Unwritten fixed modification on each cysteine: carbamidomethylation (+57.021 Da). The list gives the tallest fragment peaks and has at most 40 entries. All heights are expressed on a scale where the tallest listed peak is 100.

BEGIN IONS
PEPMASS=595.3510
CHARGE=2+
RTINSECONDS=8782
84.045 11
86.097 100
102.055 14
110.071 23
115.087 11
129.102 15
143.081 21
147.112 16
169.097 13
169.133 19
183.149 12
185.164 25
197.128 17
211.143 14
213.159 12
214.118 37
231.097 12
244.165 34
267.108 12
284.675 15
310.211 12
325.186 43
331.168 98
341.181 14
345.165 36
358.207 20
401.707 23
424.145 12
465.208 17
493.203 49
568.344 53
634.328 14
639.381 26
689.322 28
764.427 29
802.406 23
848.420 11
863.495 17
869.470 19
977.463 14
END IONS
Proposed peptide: AAALVYLNQVK (prob. 0.99)
Chemical formula: C55H92N14O15
Error: +0.7 ppm
Explained intensity: 26%
Backbone bonds with an ion: 5 of 10
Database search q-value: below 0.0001
Neutral mass: 1188.687 Da
Ion assignments: y1 = 147.112 | y6 = 764.427 | y7 = 863.495 | b2 = 143.081 | b3 = 214.118 | y1-18 = 129.102 | a2 = 115.087 | immonium Q-17 = 84.045 | immonium L/I = 86.097

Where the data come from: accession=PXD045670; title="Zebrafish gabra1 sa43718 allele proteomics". The sample was obtained from Danio rerio. The peptides result from digestion with trypsin. The spectra were recorded on Q Exactive.